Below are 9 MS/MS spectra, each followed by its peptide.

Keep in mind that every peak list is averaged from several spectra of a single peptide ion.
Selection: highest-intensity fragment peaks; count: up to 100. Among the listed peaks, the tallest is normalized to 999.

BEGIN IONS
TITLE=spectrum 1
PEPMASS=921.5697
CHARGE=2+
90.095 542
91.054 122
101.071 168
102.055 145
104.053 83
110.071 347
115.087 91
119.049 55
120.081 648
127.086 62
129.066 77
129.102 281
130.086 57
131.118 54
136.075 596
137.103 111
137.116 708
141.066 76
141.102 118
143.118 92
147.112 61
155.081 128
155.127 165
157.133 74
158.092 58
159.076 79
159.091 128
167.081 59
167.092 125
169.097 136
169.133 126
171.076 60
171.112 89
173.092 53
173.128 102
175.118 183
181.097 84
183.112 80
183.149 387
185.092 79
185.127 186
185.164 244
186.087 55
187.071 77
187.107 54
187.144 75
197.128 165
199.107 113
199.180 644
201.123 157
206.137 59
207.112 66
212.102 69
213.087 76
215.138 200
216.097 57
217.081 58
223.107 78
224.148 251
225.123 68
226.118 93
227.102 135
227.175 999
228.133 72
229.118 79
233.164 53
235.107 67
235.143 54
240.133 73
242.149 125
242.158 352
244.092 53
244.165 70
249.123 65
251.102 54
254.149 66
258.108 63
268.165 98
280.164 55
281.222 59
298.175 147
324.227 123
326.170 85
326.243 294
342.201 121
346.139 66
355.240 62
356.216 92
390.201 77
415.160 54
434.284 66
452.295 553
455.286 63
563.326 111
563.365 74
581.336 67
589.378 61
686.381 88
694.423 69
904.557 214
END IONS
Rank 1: LLVLEFSK[+8.0142]PIIEPLSK[+8.0142], almost certain
Protein match: Ubiquinone/menaquinone biosynthesis C-methyltransferase UbiE (ubiE, P0A887)
Species: Escherichia coli
Fragment ions: 102.055 is E immonium | 120.081 is F immonium | 137.116 is y1-H2O | 155.127 is y1 | 199.180 is a2 | 224.148 is y2-H2O | 227.175 is b2 | 242.158 is y2 | 280.164 is int. PLS-H2O | 298.175 is int. PLS | 324.227 is int. PII | 326.243 is b3 | 342.201 is int. VLE | 355.240 is y3 | 356.216 is int. IIE | 390.201 is int. LEF | 434.284 is y4-H2O | 452.295 is y4 | 455.286 is int. LVLE | 563.326 is y5-H2O | 581.336 is y5 | 694.423 is y6 | 904.557 is y8

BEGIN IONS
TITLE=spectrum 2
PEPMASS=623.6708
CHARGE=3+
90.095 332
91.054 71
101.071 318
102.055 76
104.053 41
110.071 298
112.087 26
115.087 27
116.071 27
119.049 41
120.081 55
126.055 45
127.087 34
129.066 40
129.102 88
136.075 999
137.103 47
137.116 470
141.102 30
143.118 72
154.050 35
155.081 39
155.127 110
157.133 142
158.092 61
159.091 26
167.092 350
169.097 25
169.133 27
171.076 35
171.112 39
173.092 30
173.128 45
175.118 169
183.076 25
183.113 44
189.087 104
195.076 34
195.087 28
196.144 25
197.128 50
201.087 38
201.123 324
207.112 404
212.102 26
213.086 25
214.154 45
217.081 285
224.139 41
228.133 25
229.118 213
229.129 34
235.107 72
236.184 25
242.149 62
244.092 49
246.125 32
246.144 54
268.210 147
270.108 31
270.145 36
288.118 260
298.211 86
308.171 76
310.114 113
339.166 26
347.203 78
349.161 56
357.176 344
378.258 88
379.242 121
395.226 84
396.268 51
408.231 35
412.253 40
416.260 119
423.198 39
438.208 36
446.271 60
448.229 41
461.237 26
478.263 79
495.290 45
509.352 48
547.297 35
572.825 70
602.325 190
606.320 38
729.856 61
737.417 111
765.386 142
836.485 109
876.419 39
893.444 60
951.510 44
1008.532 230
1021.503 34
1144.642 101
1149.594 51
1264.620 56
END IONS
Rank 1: IAIIH[+57.0215]DKQQYGEGLAR, highly likely; else [+57.0215]-IAIIHDKQQYGEGLAR, less likely
Positional isomers that this scan does not fully resolve.
Protein match: Leucine-specific-binding protein (livK, P04816)
Species: Escherichia coli
Fragment ions under the best match: 101.071 is Q immonium | 102.055 is E immonium | 110.071 is H immonium | 112.087 is R-NH3 immonium | 136.075 is Y immonium | 157.133 is a2 | 158.092 is y1-NH3 | 175.118 is y1 | 229.129 is y2-NH3 | 242.149 is int. GLA | 244.092 is int. GEG | 298.211 is b3 | 357.176 is int. GEGL | 416.260 is y4 | 423.198 is int. IH[+57.0215]D | 438.208 is int. H[+57.0215]DK | 602.325 is y6 | 729.856 is y12 2+ | 765.386 is y7 | 876.419 is y8-NH3 | 893.444 is y8 | 1021.503 is y9 | 1149.594 is y10 | 1264.620 is y11

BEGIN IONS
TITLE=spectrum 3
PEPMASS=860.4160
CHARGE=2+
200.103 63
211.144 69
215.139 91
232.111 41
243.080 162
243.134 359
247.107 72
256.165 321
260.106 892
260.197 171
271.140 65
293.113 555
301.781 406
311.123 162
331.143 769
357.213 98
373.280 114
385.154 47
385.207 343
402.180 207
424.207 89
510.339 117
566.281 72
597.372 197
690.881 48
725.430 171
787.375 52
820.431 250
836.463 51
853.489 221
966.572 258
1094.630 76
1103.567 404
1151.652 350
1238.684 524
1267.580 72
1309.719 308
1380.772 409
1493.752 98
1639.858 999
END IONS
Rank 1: MQAAS[+79.9663]GQLQQSHLLK, almost certain
Protein match: Large ribosomal subunit protein uL29 (rpmC, P0A7M6)
Species: Escherichia coli
Fragment ions: 232.111 is a2 | 243.080 is b2-NH3 | 260.106 is b2 | 260.197 is y2 | 271.140 is int. QAA | 331.143 is b3 | 373.280 is y3 | 385.154 is b4-NH3 | 402.180 is b4 | 510.339 is y4 | 597.372 is y5 | 725.430 is y6 | 836.463 is y7-NH3 | 853.489 is y7 | 966.572 is y8 | 1094.630 is y9 | 1151.652 is y10

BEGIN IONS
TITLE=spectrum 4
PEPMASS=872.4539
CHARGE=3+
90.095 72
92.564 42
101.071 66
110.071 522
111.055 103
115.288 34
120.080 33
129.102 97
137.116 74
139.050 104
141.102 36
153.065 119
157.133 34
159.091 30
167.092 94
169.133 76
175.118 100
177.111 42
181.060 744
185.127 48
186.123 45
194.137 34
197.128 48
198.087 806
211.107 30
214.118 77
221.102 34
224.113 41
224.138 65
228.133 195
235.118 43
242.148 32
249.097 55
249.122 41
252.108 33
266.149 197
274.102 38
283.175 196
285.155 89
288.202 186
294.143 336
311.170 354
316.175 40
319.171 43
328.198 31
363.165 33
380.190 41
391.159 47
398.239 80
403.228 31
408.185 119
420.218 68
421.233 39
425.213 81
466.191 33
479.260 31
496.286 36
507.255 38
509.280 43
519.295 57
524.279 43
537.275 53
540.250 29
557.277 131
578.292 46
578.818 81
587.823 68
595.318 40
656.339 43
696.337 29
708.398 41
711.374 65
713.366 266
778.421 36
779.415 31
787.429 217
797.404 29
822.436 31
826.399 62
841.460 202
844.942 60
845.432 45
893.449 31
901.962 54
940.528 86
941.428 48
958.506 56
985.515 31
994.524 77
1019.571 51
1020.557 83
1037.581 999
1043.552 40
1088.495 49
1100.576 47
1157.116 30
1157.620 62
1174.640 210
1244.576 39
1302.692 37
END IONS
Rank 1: [+42.0106]-NM[+15.9949]INVALNNGTLQHPVKGVHTGSR, almost certain
Protein match: Small ribosomal subunit protein uS5 (rpsE, P0A7W1)
Species: Escherichia coli
Fragment ions: 101.071 is Q immonium | 110.071 is H immonium | 175.118 is y1 | 285.155 is int. NVA | 319.171 is y3 | 398.239 is int. INVA | 420.218 is y4 | 421.233 is y8 2+ | 519.295 is y10 2+ | 540.250 is y5-NH3 | 557.277 is y5 | 578.818 is y11-H2O 2+ | 587.823 is y11 2+ | 656.339 is y6 | 696.337 is y7-NH3 | 708.398 is y13 2+ | 713.366 is y7 | 778.421 is y15-H2O 2+ | 787.429 is y15 2+ | 841.460 is y8 | 940.528 is y9 | 1019.571 is y10-H2O | 1020.557 is y10-NH3 | 1037.581 is y10 | 1157.620 is y11-NH3 | 1174.640 is y11 | 1302.692 is y12

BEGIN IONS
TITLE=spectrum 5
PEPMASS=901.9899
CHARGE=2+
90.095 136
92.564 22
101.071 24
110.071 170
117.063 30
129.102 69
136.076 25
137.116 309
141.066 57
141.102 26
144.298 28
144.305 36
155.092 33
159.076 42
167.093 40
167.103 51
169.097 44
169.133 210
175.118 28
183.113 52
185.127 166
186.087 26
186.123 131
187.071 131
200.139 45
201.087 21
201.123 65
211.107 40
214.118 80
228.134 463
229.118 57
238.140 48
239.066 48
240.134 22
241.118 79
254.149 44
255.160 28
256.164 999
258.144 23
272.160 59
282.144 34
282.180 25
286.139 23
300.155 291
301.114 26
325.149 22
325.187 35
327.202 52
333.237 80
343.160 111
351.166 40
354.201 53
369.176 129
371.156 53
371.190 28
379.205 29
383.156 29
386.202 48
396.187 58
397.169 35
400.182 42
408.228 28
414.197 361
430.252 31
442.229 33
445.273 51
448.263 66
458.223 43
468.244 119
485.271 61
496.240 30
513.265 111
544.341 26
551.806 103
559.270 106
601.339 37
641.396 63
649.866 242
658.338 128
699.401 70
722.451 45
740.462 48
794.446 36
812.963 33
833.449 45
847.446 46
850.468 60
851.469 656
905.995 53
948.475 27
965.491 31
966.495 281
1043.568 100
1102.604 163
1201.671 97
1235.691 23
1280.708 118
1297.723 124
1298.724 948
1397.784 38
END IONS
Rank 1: ADLNVPVKDGK[+8.0142]VTSDAR[+10.0083], almost certain
Protein match: Phosphoglycerate kinase (pgk, P0A799)
Species: Escherichia coli
Fragment ions: 159.076 is a2 | 185.127 is y1 | 187.071 is b2 | 256.164 is y2 | 272.160 is a3 | 282.144 is b3-H2O | 300.155 is b3 | 327.202 is int. LNV | 343.160 is int. DLN | 371.190 is y3 | 386.202 is a4 | 396.187 is b4-H2O | 397.169 is b4-NH3 | 408.228 is int. DGK[+8.0142]V | 414.197 is b4 | 442.229 is int. DLNV | 458.223 is y4 | 468.244 is b9-NH3 2+ | 485.271 is a5 | 496.240 is b5-NH3 | 513.265 is b5 | 559.270 is y5 | 658.338 is y6 | 794.446 is y7 | 851.469 is y8 | 948.475 is y9-H2O | 966.495 is y9

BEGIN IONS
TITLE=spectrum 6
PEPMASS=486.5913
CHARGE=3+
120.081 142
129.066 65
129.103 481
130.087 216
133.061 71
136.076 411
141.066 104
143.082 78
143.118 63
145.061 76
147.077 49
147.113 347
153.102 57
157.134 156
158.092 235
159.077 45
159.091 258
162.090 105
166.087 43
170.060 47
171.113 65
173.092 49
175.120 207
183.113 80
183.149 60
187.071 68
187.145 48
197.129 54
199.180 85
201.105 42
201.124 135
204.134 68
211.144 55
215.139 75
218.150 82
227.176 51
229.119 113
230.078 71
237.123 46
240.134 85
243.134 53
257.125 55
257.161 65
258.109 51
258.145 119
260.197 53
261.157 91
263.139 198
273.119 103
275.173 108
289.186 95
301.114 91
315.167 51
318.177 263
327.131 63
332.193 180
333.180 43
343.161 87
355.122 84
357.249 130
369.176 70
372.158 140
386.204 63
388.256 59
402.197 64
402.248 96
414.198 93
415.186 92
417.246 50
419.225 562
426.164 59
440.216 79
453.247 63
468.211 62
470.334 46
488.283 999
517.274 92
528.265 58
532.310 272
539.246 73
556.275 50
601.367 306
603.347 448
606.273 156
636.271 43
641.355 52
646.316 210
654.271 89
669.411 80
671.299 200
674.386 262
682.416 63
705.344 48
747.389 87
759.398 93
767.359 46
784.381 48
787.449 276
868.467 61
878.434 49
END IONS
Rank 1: LDNAAADLAAISGQK, almost certain
Protein match: Large ribosomal subunit protein uL5 (rplE, P62399)
Species: Escherichia coli
Fragment ions: 129.103 is y1-H2O | 130.087 is y1-NH3 | 147.113 is y1 | 201.124 is a2 | 229.119 is b2 | 257.125 is int. NAA | 257.161 is y2-H2O | 258.109 is int. AAD | 258.145 is y2-NH3 | 273.119 is int. SGQ | 275.173 is y2 | 301.114 is int. DNA | 315.167 is a3 | 332.193 is y3 | 343.161 is b3 | 372.158 is int. DNAA | 386.204 is a4 | 402.197 is y4-NH3 | 414.198 is b4 | 419.225 is y4 | 468.211 is b5-NH3 | 532.310 is y5 | 539.246 is b6-NH3 | 556.275 is b6 | 603.347 is y6 | 654.271 is b7-NH3 | 671.299 is b7 | 674.386 is y7 | 767.359 is b8-NH3 | 784.381 is b8

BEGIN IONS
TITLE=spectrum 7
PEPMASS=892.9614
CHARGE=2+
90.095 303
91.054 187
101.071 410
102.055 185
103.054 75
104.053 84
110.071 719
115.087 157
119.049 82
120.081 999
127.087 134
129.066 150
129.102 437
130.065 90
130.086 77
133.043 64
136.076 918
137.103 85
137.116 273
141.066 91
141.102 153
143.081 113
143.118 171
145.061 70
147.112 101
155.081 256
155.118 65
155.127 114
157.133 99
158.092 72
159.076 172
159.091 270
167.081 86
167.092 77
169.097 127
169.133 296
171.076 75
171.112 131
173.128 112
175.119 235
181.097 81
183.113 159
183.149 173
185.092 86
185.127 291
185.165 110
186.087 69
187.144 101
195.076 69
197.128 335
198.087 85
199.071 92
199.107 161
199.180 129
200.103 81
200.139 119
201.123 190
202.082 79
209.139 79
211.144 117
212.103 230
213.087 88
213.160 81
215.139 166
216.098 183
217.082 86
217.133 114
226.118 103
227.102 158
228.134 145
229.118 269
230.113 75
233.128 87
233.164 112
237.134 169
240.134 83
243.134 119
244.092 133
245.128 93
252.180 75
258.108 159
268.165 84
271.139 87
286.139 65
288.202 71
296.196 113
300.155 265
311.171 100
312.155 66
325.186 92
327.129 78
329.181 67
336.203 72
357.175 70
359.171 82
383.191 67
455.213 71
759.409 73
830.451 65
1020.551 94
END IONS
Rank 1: LDAALQDEVAASEGFLK[+8.0142], highly likely
Protein match: Lysine/arginine/ornithine-binding periplasmic protein (argT, P09551)
Species: Escherichia coli
Fragment ions: 101.071 is Q immonium | 102.055 is E immonium | 120.081 is F immonium | 137.116 is y1-H2O | 155.127 is y1 | 201.123 is a2 | 229.118 is b2 | 300.155 is b3 | 759.409 is y7 | 830.451 is y8

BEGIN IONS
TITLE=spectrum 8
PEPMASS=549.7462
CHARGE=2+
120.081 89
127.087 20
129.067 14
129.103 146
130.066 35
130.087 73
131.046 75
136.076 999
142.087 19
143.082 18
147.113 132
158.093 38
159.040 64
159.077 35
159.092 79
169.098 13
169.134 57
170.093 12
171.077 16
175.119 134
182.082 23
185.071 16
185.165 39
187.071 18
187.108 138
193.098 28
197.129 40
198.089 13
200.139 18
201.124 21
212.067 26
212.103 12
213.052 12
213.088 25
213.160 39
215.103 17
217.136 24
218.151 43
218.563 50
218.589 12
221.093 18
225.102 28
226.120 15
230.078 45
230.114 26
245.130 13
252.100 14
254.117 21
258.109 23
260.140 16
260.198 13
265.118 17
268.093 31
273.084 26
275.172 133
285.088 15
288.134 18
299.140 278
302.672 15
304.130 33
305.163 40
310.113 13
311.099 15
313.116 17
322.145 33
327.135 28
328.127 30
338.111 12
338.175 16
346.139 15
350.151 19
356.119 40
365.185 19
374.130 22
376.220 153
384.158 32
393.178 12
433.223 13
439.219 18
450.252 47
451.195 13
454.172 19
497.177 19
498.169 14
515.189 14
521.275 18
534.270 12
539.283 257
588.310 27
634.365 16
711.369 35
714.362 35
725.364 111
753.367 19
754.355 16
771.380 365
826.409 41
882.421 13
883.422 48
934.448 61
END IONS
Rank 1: [+43.0058]-DNTWYTGAK, almost certain
Protein match: Outer membrane protein A (ompA, P0A910)
Species: Escherichia coli
Fragment ions: 129.067 is int. GA | 129.103 is y1-H2O | 130.087 is y1-NH3 | 131.046 is a1 | 136.076 is Y immonium | 147.113 is y1 | 159.040 is b1 | 159.077 is int. TG | 159.092 is W immonium | 200.139 is y2-H2O | 201.124 is y2-NH3 | 212.103 is int. TGA-H2O | 218.151 is y2 | 230.114 is int. TGA | 260.140 is int. TW-CO | 265.118 is int. YT | 273.084 is b2 | 275.172 is y3 | 288.134 is int. TW | 304.130 is int. YTG-H2O | 322.145 is int. YTG | 346.139 is a3 | 350.151 is int. WY | 356.119 is b3-H2O | 374.130 is b3 | 376.220 is y4 | 393.178 is int. YTGA | 451.195 is int. TWY | 521.275 is y5-H2O | 539.283 is y5 | 725.364 is y6 | 826.409 is y7

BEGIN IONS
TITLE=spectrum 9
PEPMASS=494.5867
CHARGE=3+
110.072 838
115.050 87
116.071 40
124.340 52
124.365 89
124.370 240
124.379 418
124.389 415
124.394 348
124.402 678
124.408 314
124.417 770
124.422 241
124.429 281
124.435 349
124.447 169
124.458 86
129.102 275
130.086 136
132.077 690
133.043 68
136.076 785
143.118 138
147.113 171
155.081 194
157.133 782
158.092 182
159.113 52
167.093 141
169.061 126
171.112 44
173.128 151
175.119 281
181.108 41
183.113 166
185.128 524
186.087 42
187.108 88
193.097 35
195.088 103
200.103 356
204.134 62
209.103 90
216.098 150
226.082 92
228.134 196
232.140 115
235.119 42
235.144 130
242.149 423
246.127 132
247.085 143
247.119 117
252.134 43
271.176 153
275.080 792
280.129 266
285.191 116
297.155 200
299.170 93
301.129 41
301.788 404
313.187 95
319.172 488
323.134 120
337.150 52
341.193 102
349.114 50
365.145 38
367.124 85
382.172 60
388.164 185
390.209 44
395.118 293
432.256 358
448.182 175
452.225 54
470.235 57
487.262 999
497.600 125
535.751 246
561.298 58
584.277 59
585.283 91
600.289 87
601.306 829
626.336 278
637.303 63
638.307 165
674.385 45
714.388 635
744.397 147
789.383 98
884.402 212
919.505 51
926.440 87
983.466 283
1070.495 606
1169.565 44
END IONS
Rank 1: IAGAVSGGNEH[+57.0215]ISGR, almost certain
Fragment ions: 110.072 is H immonium | 157.133 is a2 | 158.092 is y1-NH3 | 175.119 is y1 | 185.128 is b2 | 200.103 is int. AGA | 228.134 is int. GAV | 232.140 is y2 | 242.149 is b3 | 285.191 is a4 | 299.170 is int. AGAV | 313.187 is b4 | 319.172 is y3 | 432.256 is y4 | 452.225 is int. H[+57.0215]ISG | 535.751 is y10 2+ | 585.283 is y11 2+ | 626.336 is y5 | 926.440 is y8 | 983.466 is y9 | 1070.495 is y10 | 1169.565 is y11

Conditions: The sample was prepared from Escherichia coli. The fragments were produced by HCD.